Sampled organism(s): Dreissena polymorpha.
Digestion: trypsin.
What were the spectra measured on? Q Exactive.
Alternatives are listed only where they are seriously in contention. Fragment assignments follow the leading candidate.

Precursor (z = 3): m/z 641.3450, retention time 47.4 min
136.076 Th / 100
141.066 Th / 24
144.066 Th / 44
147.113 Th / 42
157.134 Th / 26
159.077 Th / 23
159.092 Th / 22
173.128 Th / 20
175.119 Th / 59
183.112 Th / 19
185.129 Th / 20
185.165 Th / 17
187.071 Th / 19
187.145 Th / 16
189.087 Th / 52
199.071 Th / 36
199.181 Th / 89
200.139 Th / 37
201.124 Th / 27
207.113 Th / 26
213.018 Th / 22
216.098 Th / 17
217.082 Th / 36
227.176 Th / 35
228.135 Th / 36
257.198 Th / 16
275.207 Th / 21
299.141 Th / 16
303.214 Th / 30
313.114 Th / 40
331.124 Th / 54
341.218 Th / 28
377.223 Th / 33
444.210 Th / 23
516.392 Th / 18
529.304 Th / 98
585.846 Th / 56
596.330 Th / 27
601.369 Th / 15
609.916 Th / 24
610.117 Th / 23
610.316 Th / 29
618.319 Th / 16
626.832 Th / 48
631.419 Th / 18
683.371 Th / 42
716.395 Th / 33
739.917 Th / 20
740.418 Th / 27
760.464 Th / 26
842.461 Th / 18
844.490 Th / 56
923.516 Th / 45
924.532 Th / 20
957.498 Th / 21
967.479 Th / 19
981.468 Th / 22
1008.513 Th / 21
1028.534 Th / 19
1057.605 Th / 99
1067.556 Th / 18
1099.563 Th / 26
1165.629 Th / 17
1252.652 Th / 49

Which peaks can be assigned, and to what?
* 147.113 = y(1) +K
* 275.207 = y(2) +K
* 516.392 = y(4) +IK
* 631.419 = y(5) +D
* 760.464 = y(6) +E
* 923.516 = y(7) +Y
* 1165.629 = y(9) +NQ
* 1252.652 = y(10) +S
* 626.832 = y(10)^2
* 683.371 = y(11)^2 +L
* 739.917 = y(12)^2 +L
* 217.082 = b(2) +DT
* 331.124 = b(3) +N
* 444.210 = b(4) +L
* 257.198 = y(2)-H2O
* 618.319 = y(10)-NH3^2
* 199.071 = b(2)-H2O
* 313.114 = b(3)-H2O
* 189.087 = a(2)
* 341.218 = NLL internal
* 136.076 = immonium Y
* 740.418 = y(12)^2 isotope

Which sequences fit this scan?
DTNLLLSNQYEDIKKK
ID confidence: high, 99%
Other contenders: none